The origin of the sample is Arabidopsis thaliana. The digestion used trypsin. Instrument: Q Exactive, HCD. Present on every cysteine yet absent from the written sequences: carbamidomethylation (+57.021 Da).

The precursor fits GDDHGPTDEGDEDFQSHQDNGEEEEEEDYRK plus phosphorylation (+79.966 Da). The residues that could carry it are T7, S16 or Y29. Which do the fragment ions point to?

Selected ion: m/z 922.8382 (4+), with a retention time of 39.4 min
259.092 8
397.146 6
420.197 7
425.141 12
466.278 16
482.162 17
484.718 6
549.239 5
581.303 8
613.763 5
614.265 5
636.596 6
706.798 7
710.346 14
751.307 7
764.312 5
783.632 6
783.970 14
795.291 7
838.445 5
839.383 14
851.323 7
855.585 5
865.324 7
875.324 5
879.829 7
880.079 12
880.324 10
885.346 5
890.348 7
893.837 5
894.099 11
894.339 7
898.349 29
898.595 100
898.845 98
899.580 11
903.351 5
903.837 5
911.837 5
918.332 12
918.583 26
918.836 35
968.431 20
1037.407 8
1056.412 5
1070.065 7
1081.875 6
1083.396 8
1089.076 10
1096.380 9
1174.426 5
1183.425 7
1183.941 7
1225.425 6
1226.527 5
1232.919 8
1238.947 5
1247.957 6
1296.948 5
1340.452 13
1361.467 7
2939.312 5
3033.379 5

Take b8 at 795.291, b11 at 1096.380 and b13 at 1340.452: this evidence fits S16 and not T7. The modification must be on S16, not on Y29, to fit y3 at 466.278, y5 at 710.346 and y7 at 968.431. The position is S16, as in GDDHGPTDEGDEDFQS(ph)HQDNGEEEEEEDYRK.

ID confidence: 0.99
Identified fragments:
397.146: a4
420.197: y6²⁺
425.141: b4
466.278: y3
482.162: b5
484.718: y7²⁺
549.239: y8²⁺
581.303: y4
613.763: y9²⁺
614.265: y9²⁺ iso1
706.798: y11²⁺
710.346: y5
783.632: y18³⁺
783.970: y18³⁺ iso1
795.291: b8
839.383: y6
879.829: y29⁴⁺
880.079: y29⁴⁺ iso1
880.324: y29⁴⁺ iso2
885.346: y14²⁺
898.349: p-H3PO4⁴⁺
898.595: p-H3PO4⁴⁺ iso1
898.845: p-H3PO4⁴⁺ iso2
918.332: p-H2O⁴⁺
918.583: p-NH3⁴⁺
918.836: p-NH3⁴⁺ iso1
968.431: y7
1081.875: b19²⁺
1096.380: b11
1225.425: b12
1226.527: y9
1340.452: b13